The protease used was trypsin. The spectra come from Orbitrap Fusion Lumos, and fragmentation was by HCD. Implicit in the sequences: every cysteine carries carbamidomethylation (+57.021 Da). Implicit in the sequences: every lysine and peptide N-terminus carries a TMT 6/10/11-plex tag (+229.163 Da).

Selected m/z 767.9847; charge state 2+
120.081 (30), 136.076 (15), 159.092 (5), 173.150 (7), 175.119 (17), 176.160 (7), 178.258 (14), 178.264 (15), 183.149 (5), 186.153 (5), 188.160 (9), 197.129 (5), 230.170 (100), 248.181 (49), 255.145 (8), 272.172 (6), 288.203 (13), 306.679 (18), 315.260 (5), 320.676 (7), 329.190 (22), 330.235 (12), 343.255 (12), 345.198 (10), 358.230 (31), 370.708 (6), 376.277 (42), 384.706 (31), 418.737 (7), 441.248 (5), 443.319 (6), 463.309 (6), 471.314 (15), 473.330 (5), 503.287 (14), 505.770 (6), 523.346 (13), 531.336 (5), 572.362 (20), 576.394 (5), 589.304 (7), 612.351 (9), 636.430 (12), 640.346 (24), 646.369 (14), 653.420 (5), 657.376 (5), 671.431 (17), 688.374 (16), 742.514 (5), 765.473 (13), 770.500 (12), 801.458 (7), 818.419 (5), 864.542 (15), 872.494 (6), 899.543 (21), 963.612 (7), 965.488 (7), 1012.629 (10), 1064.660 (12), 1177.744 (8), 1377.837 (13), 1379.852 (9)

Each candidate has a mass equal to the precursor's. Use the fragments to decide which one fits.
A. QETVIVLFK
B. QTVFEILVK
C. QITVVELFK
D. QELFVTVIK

Option C.

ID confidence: 99%
Annotation: 230.170 (whole tag); 376.277 (y1); 358.230 (b1); 120.081 (immonium F); 899.543 (b6); 572.362 (b3); 671.431 (b4); 471.314 (b2); 864.542 (y5); 523.346 (y2); 765.473 (y4); 636.430 (y3); 770.500 (b5); 1064.660 (y7); 330.235 (a1); 1012.629 (b7); 1177.744 (y8); 963.612 (y6); 443.319 (a2); 653.420 (b4-H2O)